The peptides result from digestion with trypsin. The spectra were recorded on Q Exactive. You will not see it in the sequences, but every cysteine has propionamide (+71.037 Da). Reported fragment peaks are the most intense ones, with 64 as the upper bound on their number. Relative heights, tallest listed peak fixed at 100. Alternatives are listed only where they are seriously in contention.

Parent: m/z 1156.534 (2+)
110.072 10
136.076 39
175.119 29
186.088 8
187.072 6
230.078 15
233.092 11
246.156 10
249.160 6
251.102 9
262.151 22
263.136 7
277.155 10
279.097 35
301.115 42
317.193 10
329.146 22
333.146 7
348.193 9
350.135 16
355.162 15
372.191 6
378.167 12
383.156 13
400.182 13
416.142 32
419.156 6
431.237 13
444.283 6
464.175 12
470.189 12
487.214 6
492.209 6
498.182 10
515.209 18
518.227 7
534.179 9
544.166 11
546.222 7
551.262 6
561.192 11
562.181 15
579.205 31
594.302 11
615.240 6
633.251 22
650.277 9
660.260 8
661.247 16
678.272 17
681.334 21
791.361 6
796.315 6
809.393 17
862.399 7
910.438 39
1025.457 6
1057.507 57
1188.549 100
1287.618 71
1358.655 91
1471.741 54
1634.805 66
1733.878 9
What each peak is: 136.076 (immonium Y), 175.119 (y1), 186.088 (internal AN), 187.072 (internal DA), 230.078 (internal ND), 246.156 (y2), 249.160 (internal YL-CO), 251.102 (a2), 277.155 (internal YL), 279.097 (b2), 301.115 (internal DAN), 317.193 (y3), 329.146 (internal NDV), 348.193 (internal YLA), 350.135 (b3), 378.167 (internal DVY), 400.182 (internal ANDV), 416.142 (internal DAND), 431.237 (y4), 464.175 (b4), 492.209 (internal NDVY), 561.192 (b5-H2O), 562.181 (b5-NH3), 579.205 (b5), 594.302 (y5), 650.277 (a6), 660.260 (b6-H2O), 661.247 (b6-NH3), 678.272 (b6), 681.334 (y6), 809.393 (y7), 910.438 (y8), 1025.457 (b9), 1057.507 (y9), 1188.549 (y10), 1287.618 (y11), 1358.655 (y12), 1471.741 (y13), 1634.805 (y14), 1733.878 (y15)
Suggested sequence: YDANDVYLAVMFTQSYNAAR (99%)
Modifications: none | Elemental formula: C103H150N26O33S | Backbone bonds with an ion: 18 of 19 | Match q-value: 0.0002 | Observed mass: 2311.053 Da | Residues whose order the peaks leave open: Y1-D2